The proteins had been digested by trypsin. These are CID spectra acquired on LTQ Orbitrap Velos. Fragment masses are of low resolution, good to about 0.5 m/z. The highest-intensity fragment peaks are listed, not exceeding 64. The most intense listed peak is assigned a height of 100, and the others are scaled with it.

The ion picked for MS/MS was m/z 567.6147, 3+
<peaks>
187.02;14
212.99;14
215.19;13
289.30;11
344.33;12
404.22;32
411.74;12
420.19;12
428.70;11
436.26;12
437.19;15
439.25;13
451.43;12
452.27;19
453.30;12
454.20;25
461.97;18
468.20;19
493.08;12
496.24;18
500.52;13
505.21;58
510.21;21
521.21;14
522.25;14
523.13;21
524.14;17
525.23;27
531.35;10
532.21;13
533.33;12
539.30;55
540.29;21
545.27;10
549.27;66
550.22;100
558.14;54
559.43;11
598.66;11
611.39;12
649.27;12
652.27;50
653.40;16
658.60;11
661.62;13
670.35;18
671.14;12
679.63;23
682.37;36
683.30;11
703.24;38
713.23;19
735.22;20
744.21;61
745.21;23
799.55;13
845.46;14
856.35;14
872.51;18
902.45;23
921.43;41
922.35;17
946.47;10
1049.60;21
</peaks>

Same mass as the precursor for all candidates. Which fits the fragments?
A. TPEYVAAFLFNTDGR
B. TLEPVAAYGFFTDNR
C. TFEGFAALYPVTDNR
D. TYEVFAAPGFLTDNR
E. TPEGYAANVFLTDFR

Answer: B, TLEPVAAYGFFTDNR.

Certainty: 0.99
Assigned peaks: 215.19 b2; 404.22 y3; 428.70 y7++; 505.21 y4; 510.21 y8++; 525.23 b10++; 611.39 b6; 649.27 b12++; 652.27 y5; 653.40 y5 isotope; 679.63 y12++; 682.37 b7; 683.30 b7 isotope; 744.21 y13++; 845.46 b8; 856.35 y7; 902.45 b9; 1049.60 b10